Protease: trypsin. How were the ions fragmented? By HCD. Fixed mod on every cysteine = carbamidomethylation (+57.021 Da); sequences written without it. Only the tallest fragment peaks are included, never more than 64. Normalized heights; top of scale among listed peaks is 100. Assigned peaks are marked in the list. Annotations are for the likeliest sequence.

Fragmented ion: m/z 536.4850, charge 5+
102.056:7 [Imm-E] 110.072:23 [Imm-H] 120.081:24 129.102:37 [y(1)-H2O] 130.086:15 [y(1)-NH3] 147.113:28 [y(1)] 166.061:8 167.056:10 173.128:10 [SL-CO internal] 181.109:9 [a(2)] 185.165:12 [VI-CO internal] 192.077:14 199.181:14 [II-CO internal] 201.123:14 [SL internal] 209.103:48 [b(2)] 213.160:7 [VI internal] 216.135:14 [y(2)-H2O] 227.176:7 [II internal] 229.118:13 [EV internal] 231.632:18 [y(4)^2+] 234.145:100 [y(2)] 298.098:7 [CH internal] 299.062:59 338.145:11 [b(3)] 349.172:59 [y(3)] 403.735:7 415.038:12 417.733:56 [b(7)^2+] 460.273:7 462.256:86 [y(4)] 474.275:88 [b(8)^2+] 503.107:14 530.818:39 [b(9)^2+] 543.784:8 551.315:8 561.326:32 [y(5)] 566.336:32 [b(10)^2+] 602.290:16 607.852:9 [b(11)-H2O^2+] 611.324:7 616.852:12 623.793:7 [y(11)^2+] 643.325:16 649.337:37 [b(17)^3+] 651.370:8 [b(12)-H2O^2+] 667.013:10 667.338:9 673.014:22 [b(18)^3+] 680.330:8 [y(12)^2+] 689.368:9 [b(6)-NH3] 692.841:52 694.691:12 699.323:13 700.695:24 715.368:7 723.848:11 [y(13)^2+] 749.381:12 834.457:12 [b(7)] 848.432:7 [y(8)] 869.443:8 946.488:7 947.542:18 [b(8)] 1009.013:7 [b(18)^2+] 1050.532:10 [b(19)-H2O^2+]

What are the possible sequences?
AHEVRIQIIATSLCHTDATVIDSK
ID confidence: 0.99

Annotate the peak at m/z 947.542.
For m/z 947.542, the assignment is b(8): the first 8 residues (AHEVRIQI), charge 1+.